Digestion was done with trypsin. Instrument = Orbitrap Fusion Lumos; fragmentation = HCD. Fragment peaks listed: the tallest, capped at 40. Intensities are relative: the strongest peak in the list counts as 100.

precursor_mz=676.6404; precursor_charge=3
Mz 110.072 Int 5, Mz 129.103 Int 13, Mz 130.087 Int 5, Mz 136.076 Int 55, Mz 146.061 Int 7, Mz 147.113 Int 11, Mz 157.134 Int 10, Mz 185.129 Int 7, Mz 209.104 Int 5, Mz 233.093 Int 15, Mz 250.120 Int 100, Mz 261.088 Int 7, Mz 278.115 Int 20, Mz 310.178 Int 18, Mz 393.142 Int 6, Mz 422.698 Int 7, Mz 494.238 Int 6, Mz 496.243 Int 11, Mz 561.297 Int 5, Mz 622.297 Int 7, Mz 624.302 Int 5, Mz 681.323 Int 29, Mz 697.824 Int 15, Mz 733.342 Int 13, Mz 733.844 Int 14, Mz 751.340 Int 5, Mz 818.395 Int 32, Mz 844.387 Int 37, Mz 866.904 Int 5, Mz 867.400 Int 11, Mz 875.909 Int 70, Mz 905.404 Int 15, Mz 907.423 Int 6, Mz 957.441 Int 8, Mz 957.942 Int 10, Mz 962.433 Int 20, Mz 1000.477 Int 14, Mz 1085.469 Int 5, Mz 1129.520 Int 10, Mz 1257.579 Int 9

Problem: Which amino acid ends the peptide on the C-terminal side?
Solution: K, lysine.

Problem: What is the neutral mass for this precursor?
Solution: With 1.00728 as the proton mass, (m/z − 1.00728) × 3 = 2026.899 Da.

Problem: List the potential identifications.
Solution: NYDGIAHQEGVYGQGEYK (confidence 99%)

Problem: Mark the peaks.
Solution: 110.072 immonium H | 129.103 y1-H2O | 130.087 y1-NH3 | 136.076 immonium Y | 147.113 y1 | 157.134 internal-IA-CO | 185.129 internal-IA | 209.104 internal-AH | 250.120 a2 | 261.088 b2-NH3 | 278.115 b2 | 310.178 y2 | 393.142 b3 | 422.698 y7++ | 496.243 y4 | 624.302 y5 | 681.323 y6 | 697.824 y12++ | 733.342 y13++ | 733.844 y13++ isotope | 818.395 y15++ | 844.387 y7 | 866.904 y16-H2O++ | 867.400 y16-NH3++ | 875.909 y16++ | 957.441 y17++ | 957.942 y17++ isotope | 1000.477 y9 | 1085.469 b10 | 1129.520 y10 | 1257.579 y11

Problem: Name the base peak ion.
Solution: Ion: a2. m/z: 250.120. Corresponds to the first 2 residues (NY), charge 1+, minus CO.

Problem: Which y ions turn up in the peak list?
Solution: y1, y2, y4, y5, y6, y7, y9, y10, y11, y12, y13, y15, y16 and y17.

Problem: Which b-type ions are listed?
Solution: b2, b3 and b10.

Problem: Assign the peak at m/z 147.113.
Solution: Peak at m/z 147.113, assigned y1: the last residue (K), charge 1+.